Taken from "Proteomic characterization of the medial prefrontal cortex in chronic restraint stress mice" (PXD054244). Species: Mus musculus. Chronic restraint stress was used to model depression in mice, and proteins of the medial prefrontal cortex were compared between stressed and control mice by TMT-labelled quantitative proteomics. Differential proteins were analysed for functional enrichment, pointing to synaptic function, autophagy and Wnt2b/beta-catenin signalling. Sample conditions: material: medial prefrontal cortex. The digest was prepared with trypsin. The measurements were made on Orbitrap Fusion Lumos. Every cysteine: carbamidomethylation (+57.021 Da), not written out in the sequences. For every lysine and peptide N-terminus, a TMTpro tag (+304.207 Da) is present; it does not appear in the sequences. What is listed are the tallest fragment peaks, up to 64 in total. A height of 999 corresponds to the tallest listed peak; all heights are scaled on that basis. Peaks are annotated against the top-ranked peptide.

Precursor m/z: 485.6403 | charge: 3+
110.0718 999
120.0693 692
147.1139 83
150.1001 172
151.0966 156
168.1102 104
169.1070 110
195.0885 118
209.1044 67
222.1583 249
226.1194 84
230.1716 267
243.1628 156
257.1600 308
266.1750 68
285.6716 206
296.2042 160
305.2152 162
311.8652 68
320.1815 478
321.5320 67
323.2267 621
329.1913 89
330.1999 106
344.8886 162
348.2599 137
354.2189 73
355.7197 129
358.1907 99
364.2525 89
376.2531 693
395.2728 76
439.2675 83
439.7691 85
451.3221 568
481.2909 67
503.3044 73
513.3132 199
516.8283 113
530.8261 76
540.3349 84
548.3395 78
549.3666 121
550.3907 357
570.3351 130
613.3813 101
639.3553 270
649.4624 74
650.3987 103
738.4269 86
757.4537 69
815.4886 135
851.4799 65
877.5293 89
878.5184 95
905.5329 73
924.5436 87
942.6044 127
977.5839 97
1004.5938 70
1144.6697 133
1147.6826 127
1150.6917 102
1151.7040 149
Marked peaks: 305.2152 [cleaved tag], 348.2599 [a1+], 376.2531 [b1+], 451.3221 [y1+], 540.3349 [y7++], 550.3907 [y2+], 649.4624 [y3+], 877.5293 [a6+], 905.5329 [b6+], 1004.5938 [b7+]
Sequence: ADTTIVVK [probable]
PTMs: only the fixed ones
Formula: C53[13C]14H117N11[15N]4O19
Theoretical neutral mass: 1453.9001 Da
Error: -0.7 ppm
Intensity explained: 21%
Bond coverage: 4 of 7
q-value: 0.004
Taxon: Mus musculus
Neutral mass: 1453.899 Da
Residues whose order the peaks leave open: D2-I5